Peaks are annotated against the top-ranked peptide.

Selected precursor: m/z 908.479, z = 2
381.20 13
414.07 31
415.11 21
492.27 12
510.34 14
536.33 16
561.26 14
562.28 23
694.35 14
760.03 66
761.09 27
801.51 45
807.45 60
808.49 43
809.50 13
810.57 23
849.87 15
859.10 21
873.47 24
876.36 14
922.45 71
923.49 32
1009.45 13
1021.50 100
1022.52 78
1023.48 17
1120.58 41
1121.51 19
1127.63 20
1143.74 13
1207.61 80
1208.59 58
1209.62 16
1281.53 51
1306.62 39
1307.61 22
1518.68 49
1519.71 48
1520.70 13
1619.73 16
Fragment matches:
| m/z | ion |
|---|---|
| 492.27 | b5-H2O |
| 510.34 | b5 |
| 561.26 | y10²⁺ |
| 694.35 | y6 |
| 760.03 | y14²⁺ |
| 807.45 | y7 |
| 810.57 | y15²⁺ |
| 849.87 | y16-H2O²⁺ |
| 859.10 | y16²⁺ |
| 922.45 | y8 |
| 923.49 | y8 M+1 |
| 1009.45 | b10 |
| 1021.50 | y9 |
| 1022.52 | y9 M+1 |
| 1120.58 | y10 |
| 1121.51 | y10 M+1 |
| 1207.61 | y11 |
| 1208.59 | y11 M+1 |
| 1306.62 | y12 |
| 1307.61 | y12 M+1 |
| 1518.68 | y14 |
| 1519.71 | y14 M+1 |
| 1619.73 | y15 |
Assignment: VPTPDVSVVDLT(+27.99)FTAAR, probability 0.45; else VPTPDVSVVDLTFT(+27.99)AAR, probability 0.45
Measured neutral mass: 1814.943 Da

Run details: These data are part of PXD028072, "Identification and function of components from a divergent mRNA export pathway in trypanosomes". Organism: Trypanosoma cruzi Dm28c. The sample: strain: Dm28c; treatment: pull-down bait TcSub2. The protein sample was treated with trypsin for digestion. MS/MS acquired on LTQ Orbitrap XL ETD. Fragment masses are of low resolution, good to about 0.5 m/z.